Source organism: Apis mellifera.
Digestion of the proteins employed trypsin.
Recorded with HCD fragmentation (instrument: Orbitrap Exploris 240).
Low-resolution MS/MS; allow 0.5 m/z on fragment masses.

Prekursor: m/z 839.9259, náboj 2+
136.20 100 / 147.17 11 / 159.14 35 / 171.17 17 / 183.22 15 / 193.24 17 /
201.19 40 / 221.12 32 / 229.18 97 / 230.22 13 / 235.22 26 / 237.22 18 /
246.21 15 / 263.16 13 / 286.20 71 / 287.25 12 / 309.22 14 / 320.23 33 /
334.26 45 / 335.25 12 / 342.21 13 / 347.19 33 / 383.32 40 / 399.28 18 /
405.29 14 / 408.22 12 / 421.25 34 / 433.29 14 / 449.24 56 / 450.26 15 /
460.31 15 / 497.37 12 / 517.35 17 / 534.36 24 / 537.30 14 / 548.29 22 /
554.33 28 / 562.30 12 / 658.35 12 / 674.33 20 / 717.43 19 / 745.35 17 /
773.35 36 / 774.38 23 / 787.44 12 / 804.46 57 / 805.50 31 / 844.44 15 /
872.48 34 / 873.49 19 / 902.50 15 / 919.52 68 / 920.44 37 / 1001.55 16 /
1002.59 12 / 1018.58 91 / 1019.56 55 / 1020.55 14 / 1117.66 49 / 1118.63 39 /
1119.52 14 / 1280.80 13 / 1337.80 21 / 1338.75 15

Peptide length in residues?
It has 15 residues.

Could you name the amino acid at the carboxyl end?
Lysine, written K.

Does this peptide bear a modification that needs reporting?
Modifications to report: none.

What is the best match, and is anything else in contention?
- IDLGYVVDSYGNHVK	0.99

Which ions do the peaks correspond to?
136.20,imm(Y)
229.18,b_2
1018.58,y_9
919.52,y_8
804.46,y_7
1019.56,y_9 isotope
1117.66,y_10
383.32,y_3
201.19,a_2
1118.63,y_10 isotope
920.44,y_8 isotope
805.50,y_7 isotope
554.33,y_5
534.36,a_5
1337.80,y_12
717.43,y_6
399.28,b_4
1001.55,y_9-NH3
1338.75,y_12 isotope
246.21,y_2
460.31,y_8^2
902.50,y_8-NH3
537.30,y_5-NH3
1280.80,y_11
342.21,b_3
1002.59,y_9-NH3 isotope
497.37,y_4
787.44,y_7-NH3
562.30,b_5
147.17,y_1